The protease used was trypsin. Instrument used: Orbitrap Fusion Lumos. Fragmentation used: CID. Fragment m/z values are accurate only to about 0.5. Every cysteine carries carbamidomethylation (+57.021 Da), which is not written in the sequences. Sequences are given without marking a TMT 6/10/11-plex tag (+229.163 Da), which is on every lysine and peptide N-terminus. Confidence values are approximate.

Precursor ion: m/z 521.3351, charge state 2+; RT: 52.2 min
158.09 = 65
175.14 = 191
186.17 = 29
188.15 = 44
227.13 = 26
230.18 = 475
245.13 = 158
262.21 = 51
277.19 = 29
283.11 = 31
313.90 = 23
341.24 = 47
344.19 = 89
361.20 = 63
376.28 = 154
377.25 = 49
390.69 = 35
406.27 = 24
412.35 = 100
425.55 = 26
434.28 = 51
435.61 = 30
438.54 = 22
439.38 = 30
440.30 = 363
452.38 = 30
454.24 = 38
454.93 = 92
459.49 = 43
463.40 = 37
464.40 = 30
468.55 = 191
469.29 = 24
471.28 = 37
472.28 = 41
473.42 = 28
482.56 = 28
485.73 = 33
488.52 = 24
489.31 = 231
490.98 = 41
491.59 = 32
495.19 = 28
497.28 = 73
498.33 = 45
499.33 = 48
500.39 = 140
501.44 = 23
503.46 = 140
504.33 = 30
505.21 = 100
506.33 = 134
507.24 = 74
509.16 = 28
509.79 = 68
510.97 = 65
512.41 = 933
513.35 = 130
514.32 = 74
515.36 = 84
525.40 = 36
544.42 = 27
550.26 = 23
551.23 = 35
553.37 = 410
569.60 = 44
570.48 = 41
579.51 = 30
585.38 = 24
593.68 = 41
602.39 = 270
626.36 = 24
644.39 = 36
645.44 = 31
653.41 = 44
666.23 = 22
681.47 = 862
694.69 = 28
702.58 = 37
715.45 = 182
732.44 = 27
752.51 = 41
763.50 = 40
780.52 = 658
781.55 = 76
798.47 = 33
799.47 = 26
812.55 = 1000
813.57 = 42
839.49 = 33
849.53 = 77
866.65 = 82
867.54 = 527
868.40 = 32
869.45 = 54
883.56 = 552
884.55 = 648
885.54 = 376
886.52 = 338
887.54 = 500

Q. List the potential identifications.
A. PLLQVSR
P(correct): 99%

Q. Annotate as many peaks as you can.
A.
- y1-NH3, 158.09
- y1, 175.14
- y2-NH3 or y4++, 245.13
- y2, 262.21
- y3-NH3, 344.19
- y3, 361.20
- a2, 412.35
- b2, 440.30
- y4-H2O, 471.28
- y4-NH3, 472.28
- y4, 489.31
- prec-H2O++, 512.41
- a3, 525.40
- b3, 553.37
- y5-NH3, 585.38
- y5, 602.39
- b4, 681.47
- y6, 715.45
- b5-NH3, 763.50
- b5, 780.52
- b5 13C, 781.55
- b6-H2O, 849.53
- b6, 867.54
- b6 13C, 868.40

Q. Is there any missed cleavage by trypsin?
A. Missed cleavages: none.

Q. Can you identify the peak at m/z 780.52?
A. That's b5 at m/z 780.52, in other words the first 5 residues (PLLQV), charge 1+.

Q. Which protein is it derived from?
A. Myosin-9 (MYH9, P35579), residues 836 to 842.